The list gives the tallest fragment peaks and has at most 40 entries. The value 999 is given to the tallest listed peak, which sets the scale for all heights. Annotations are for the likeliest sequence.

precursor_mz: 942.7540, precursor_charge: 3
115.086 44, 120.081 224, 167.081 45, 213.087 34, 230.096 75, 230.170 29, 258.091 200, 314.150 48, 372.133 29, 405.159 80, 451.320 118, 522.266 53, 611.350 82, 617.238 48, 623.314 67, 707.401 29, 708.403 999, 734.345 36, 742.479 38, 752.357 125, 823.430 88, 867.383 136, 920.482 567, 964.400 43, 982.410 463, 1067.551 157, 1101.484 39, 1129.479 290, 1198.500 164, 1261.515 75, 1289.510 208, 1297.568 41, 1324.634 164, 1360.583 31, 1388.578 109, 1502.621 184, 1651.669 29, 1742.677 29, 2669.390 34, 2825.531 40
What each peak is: 451.320 (y1); 611.350 (y2); 708.403 (y3); 823.430 (y4); 920.482 (y5); 1067.551 (y6); 1324.634 (y8); 522.266 (b2); 623.314 (b3); 752.357 (b4); 867.383 (b5); 982.410 (b6); 1129.479 (b7); 1289.510 (b8); 1388.578 (b9); 1502.621 (b10); 734.345 (b4-H2O); 964.400 (b6-H2O); 1742.677 (b12-NH3); 1101.484 (a7); 1261.515 (a8); 1360.583 (a9); 213.087 (internal PD); 230.096 (internal PC(cam)-CO); 258.091 (internal PC(cam)); 372.133 (internal NPC(cam)); 405.159 (internal PC(cam)F); 617.238 (internal PC(cam)FPD); 120.081 (immonium F)
Suggested sequence: (tmtpro)-GC(cam)TEDDFC(cam)VNPC(cam)FPDPC(cam)K(tmtpro) [confident, 99%]
Elemental formula: C107[13C]14H182N26[15N]4O39S4
Theoretical neutral mass: 2825.2414 Da
Precursor error: -0.4 ppm
Intensity explained: 90%
Cleavages seen: 15 of 17
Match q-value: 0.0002
Protein match: Proton-coupled zinc antiporter SLC30A1 (Slc30a1, Q62720)
Position in protein: 274-291
Species: Rattus norvegicus
Observed mass: 2825.240 Da
Order not fixed by the main ion series: G1-C2, P11-C12

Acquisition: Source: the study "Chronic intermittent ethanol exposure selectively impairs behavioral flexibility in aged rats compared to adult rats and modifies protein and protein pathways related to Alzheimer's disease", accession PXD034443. Derived from Rattus norvegicus. Recorded for this sample: material: hippocampus; time: young adult (8 weeks old at start); tmt mix: ethanol gavage and water gavage rats; fraction: 17. Digested with trypsin. The mass spectrometer used for acquisition was Q Exactive HF.